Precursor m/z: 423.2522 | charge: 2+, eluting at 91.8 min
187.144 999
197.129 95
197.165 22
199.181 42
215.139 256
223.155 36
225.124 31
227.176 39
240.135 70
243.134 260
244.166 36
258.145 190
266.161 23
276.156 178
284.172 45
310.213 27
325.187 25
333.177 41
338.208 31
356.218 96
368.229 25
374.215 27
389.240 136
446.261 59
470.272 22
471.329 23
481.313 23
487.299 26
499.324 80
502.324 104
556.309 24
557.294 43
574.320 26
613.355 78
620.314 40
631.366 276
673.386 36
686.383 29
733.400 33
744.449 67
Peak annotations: 276.16 = y2 +EK, 389.24 = y3 +L, 502.32 = y4 +L, 631.37 = y5 +E, 744.45 = y6 +L, 215.14 = b2 +TL, 258.15 = y2-H2O, 613.36 = y5-H2O, 197.13 = b2-H2O, 187.14 = a2, 199.18 = int LL-CO, 225.12 = int LE-H2O, 227.18 = int LL, 243.13 = int LE, 338.21 = int LEL-H2O, 356.22 = int LEL
Top hit: TLELLEK
Certainty: 99%
Modifications: none; Precursor error: -0.9 ppm; Explained intensity: 77%; Bond coverage: 5 of 6; From protein: 5-formyltetrahydrofolate cyclo-ligase (CT1048, H2VFJ2); Neutral mass: 844.490 Da

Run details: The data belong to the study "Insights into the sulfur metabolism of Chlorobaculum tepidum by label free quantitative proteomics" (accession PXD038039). Sample origin: Chlorobaculum tepidum TLS. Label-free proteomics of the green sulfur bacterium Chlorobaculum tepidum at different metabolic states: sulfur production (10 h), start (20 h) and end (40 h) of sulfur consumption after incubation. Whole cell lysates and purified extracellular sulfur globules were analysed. Experimental condition: material: whole cell lysate; time: 40 hours post incubation. Digestion was done with trypsin. MS2 fragmentation method: HCD.